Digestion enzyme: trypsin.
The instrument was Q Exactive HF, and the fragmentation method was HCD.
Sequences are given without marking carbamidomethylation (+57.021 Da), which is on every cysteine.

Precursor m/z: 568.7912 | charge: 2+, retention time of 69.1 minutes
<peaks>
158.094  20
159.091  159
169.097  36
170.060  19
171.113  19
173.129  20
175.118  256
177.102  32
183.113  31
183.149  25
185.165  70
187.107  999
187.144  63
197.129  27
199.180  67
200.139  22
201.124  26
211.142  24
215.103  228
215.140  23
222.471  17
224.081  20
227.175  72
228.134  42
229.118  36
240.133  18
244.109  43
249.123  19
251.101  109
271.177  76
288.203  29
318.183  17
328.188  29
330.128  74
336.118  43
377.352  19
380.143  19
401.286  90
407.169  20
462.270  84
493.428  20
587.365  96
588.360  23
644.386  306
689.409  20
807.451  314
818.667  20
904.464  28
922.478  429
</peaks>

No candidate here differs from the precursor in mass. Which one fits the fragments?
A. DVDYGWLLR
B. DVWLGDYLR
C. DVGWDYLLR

Choose A, DVDYGWLLR. The number of matched b and y ions is 9 for A, 4 for B and 5 for C.

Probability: 0.99
Peak identities: 158.094 -> y1-NH3 | 159.091 -> imm(W) | 175.118 -> y1 | 187.107 -> a2 | 199.180 -> internal-LL-CO | 215.103 -> b2 | 227.175 -> internal-LL | 244.109 -> internal-GW | 271.177 -> y2-NH3 | 288.203 -> y2 | 330.128 -> b3 | 336.118 -> internal-DYG | 401.286 -> y3 | 407.169 -> internal-YGW | 587.365 -> y4 | 644.386 -> y5 | 807.451 -> y6 | 904.464 -> y7-H2O | 922.478 -> y7